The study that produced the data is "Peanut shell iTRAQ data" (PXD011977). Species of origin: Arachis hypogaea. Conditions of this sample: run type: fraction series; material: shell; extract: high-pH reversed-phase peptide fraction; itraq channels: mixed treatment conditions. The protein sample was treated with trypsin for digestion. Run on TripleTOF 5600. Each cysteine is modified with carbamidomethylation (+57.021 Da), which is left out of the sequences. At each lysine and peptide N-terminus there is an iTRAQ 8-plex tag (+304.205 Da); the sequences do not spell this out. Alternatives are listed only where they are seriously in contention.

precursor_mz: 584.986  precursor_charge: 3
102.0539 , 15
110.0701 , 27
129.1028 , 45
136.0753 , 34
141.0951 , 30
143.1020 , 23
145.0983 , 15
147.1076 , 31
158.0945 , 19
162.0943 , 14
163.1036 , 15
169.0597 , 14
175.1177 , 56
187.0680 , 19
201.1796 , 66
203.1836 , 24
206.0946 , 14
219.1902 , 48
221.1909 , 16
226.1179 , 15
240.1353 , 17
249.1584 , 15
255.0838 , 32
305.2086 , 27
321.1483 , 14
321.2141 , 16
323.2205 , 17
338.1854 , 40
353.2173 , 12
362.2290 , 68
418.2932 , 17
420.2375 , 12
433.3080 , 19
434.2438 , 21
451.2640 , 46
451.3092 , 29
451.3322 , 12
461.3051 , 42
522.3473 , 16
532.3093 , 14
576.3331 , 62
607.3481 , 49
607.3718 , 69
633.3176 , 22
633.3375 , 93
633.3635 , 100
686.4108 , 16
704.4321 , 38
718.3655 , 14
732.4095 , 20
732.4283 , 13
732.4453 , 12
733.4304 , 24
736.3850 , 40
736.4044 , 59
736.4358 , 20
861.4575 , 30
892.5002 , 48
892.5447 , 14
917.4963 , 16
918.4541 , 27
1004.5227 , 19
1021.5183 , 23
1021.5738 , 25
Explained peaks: 175.1177: y1 +R; 338.1854: y2 +Y; 451.2640: y3 +L; 607.3481: y5 +GV; 736.4044: y6 +E; 892.5002: y8 +GV; 1021.5183: y9 +E; 362.2290: b1 +G; 461.3051: b2 +V; 576.3331: b3 +D; 633.3635: b4 +G; 732.4283: b5 +V; 861.4575: b6 +E; 158.0945: y1-NH3; 434.2438: y3-NH3; 1004.5227: y9-NH3; 433.3080: a2; 704.4321: a5; 136.0753: Imm-Y
Proposed peptides:
#1 GVDGVEGVEGVLYR: 99%
Chemical formula: C70[13C]7H125N20[15N]O25; Monoisotopic mass: 1751.9361 Da; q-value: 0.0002; Precursor neutral mass: 1751.936 Da